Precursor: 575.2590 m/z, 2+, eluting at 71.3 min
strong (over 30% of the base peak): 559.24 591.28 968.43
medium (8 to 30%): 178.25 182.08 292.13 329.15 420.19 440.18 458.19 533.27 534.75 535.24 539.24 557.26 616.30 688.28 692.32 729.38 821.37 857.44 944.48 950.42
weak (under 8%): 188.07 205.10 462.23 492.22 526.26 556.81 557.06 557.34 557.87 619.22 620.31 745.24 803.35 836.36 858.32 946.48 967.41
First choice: VSQFETEFY
Reliability: near certain
Mods: none
Chemical formula: C54H72N10O18
Precursor mass error: +0.7 ppm
Share of listed intensity explained: 56%
Protein: Vacuolar protein sorting-associated protein 41 homolog (VPS41, P49754)
Location: 262-270
Organism: Homo sapiens
Peak labels:
  182.08 y1
  329.15 y2
  440.18 y3-H2O
  458.19 y3
  462.23 b4
  559.24 y4
  591.28 b5
  688.28 y5
  692.32 b6
  803.35 b7-H2O
  821.37 b7
  950.42 b8-H2O
  968.43 b8
Likely co-fragmented peptide: RMWAAIQSW (2+), giving y1 205.10, y2 292.13, y3 420.19, y4 533.27, b5 616.30, b6 729.38, b7 857.44, b8 944.48

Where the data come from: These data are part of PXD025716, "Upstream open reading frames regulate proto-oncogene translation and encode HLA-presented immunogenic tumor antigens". The biological source of the sample is Homo sapiens. Protease: none. Ions fragmented via CID.